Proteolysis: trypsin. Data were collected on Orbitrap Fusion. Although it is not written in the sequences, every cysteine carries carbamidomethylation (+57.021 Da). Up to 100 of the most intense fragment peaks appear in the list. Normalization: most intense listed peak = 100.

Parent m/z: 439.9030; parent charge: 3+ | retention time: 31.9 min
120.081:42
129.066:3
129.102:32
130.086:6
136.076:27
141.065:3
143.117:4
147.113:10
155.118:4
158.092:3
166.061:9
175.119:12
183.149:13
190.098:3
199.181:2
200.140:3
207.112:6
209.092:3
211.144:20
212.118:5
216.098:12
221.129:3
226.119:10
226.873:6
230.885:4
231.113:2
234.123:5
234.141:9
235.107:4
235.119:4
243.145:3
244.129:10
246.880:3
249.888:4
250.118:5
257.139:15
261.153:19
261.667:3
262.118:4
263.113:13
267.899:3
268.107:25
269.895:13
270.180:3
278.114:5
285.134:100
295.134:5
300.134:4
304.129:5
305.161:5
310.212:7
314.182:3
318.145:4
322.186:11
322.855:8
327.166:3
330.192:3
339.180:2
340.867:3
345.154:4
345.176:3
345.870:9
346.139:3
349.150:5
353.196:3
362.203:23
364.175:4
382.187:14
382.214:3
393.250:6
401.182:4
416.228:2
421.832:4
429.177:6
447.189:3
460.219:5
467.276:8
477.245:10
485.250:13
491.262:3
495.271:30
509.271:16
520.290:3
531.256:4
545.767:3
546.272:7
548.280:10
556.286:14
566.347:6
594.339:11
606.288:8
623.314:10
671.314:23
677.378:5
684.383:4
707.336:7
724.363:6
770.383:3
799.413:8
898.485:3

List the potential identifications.
FHPLVTNFTNK [firm]

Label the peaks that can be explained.
| m/z | ion |
|---|---|
| 120.081 | imm(F) |
| 129.102 | y1-H2O |
| 130.086 | y1-NH3 |
| 147.113 | y1 |
| 243.145 | y2-H2O |
| 244.129 | y2-NH3 |
| 257.139 | a2 |
| 261.153 | y2 |
| 285.134 | b2 |
| 310.212 | internal PLV |
| 345.176 | y3-NH3 |
| 362.203 | y3 |
| 364.175 | b3-H2O |
| 382.187 | b3 |
| 467.276 | a4 |
| 491.262 | y4-H2O |
| 495.271 | b4 |
| 509.271 | y4 |
| 566.347 | a5 |
| 594.339 | b5 |
| 606.288 | y5-NH3 |
| 623.314 | y5 |
| 677.378 | b6-H2O |
| 707.336 | y6-NH3 |
| 724.363 | y6 |
Probably co-isolated: KANYAVDAYFR/3 at m/z 439.89, with y1 175.119, b2 200.140, b3 314.182, y2 322.186, b4 477.245, y3 485.250, b5 548.280, y4 556.286, y5 671.314, y6 770.383